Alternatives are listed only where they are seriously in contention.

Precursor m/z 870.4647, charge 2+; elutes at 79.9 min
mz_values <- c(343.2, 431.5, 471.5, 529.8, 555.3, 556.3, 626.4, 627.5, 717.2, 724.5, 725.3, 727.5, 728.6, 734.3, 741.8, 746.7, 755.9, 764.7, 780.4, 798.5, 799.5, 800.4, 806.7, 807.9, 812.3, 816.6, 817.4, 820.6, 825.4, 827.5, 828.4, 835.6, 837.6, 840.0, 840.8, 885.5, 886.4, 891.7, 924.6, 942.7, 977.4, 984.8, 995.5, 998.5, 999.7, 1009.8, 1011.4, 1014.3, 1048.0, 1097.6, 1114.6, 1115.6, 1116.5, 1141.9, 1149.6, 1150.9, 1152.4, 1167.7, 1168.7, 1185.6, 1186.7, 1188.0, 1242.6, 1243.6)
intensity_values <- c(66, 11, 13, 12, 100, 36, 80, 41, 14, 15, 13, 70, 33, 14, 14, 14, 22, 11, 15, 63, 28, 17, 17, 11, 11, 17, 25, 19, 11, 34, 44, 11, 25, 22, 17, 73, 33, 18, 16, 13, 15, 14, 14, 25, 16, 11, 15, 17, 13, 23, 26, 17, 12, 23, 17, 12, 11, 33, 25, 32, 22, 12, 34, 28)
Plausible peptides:
* IVATIDEISATAPDPAR [0.99]
Mods: none
Formula: C75H126N20O27
Bond coverage: 8 of 16
Neutral mass: 1738.915 Da
Residues whose order the peaks leave open: I1-I5, D6-E7, P13-D14, P15-R17
Peaks accounted for:
y3: 343.2
y5: 555.3
y5+i: 556.3
y6: 626.4
y6+i: 627.5
b7-H2O: 724.5
y7: 727.5
y7+i: 728.6
y8-H2O: 780.4
y8: 798.5
y8+i: 799.5
y9: 885.5
y9+i: 886.4
b9-H2O: 924.6
b10-H2O: 995.5
y10: 998.5
b11: 1114.6
b11+i: 1115.6
b12-H2O: 1167.7
b12-H2O+i: 1168.7
b12: 1185.6
b12+i: 1186.7
y12: 1242.6
y12+i: 1243.6

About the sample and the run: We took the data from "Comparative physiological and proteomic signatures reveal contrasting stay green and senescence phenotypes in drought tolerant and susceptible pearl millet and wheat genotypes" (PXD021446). Species in the dataset: Triticum aestivum and [Pennisetum] glaucum subsp. monodii. Comparative physiological and proteomic study of drought stress responses in drought-tolerant and susceptible genotypes of pearl millet (843-22B, ICTP8203) and wheat (White Fife, TRI 5630). Roots, leaves and seeds were collected from well-watered control and drought-stressed plants with four biological replicates per condition to define stay-green and senescence proteome signatures. The sample: extract: total protein, SDS-PAGE pre-fractionated, in-gel tryptic digest. The protease used was trypsin. Peptides were fragmented with CID and the spectra were recorded on LTQ Orbitrap Elite. Fragment m/z values are accurate only to about 0.5.